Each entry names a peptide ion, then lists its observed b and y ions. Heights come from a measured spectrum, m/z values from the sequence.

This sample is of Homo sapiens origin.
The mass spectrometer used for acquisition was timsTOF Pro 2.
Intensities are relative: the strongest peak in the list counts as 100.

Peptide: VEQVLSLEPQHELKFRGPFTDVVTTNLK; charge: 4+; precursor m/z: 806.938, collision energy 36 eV
357.177 63 b3
374.240 41 y3
456.245 50 b4
569.329 41 b5
576.335 13 y5
656.361 60 b6
695.354 65 b12++
769.445 54 b7
774.472 26 y7
797.933 57 y14++
898.488 28 b8
918.523 100 y16++
983.044 36 y17++
995.541 64 b9
1164.129 38 y20++
1228.650 43 y21++
1328.708 21 y23++

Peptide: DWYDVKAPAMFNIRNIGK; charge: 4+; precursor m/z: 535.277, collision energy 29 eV
302.114 8 b2
431.261 14 y4
481.283 28 y8++
546.803 50 y9++
580.204 15 b4
582.321 23 y10++
587.362 13 y5
630.848 100 y11++
666.366 21 y12++
700.446 28 y6
730.414 31 y13++
779.948 32 y14++
814.489 15 y7
837.461 26 y15++
961.558 37 y8
1092.598 10 y9
1163.635 5 y10
1260.688 20 y11

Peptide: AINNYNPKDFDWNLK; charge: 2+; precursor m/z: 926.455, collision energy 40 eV
374.240 83 y3
413.214 100 b4
560.319 44 y4
576.278 83 b5
690.321 40 b6
822.414 11 y6
937.441 62 y7
1162.589 56 y9
1276.632 67 y10
1292.591 41 b11

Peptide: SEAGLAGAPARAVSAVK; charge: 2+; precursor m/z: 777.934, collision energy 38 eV
288.119 68 b3
345.140 90 b4
404.250 45 y4
458.225 42 b5
503.319 49 y5
657.320 68 b8
730.457 7 y7
898.547 100 y9
1026.605 90 y11
1097.643 35 y12
1151.617 46 b13
1309.686 52 b15
1338.785 40 y15

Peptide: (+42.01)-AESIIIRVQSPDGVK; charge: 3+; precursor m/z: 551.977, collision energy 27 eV
303.203 53 y3
330.130 38 b3
413.245 28 b7++
443.214 39 b4
515.282 9 y5
549.817 94 y10++
556.298 10 b5
602.314 39 y6
606.359 100 y11++
662.901 84 y12++
669.382 43 b6
706.417 63 y13++
770.938 34 y14++
825.483 32 b7
829.441 50 y8
1139.642 28 b10

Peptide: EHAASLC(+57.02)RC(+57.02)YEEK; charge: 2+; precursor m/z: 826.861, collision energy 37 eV
267.109 100 b2
409.183 78 b4
496.215 54 b5
1244.540 42 y9
1377.567 41 b11
1386.614 17 y11
1506.610 25 b12

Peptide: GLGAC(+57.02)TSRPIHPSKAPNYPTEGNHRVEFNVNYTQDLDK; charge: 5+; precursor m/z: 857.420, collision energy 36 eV
375.224 39 y3
575.793 99 b11++
605.291 72 y10++
719.357 63 y6
743.346 70 y12++
882.420 7 y7
954.481 55 b18++
996.463 50 y8
996.482 62 y16++
1089.514 66 y18++
1140.038 65 y19++
1150.579 51 b11
1188.564 76 y20++
1375.644 100 y23++

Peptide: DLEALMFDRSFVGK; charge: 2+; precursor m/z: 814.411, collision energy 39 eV
229.118 37 b2
303.203 43 y3
358.161 45 b3
429.198 100 b4
542.282 38 b5
673.323 67 b6
693.404 41 y6
808.431 13 y7
820.391 22 b7
935.418 12 b8
955.500 45 y8
1086.540 58 y9
1091.519 17 b9
1178.551 43 b10
1199.624 44 y10
1270.661 26 y11
1325.620 23 b11
1399.704 12 y12
1424.688 14 b12
1481.709 16 b13

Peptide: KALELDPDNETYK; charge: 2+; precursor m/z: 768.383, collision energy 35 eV
310.176 36 y2
555.350 28 b5
654.309 54 y5
670.377 38 b6
769.336 48 y6
866.389 100 y7
882.457 31 b8
1094.500 57 y9
1125.542 31 b10
1223.543 27 y10
1226.590 38 b11
1407.664 30 y12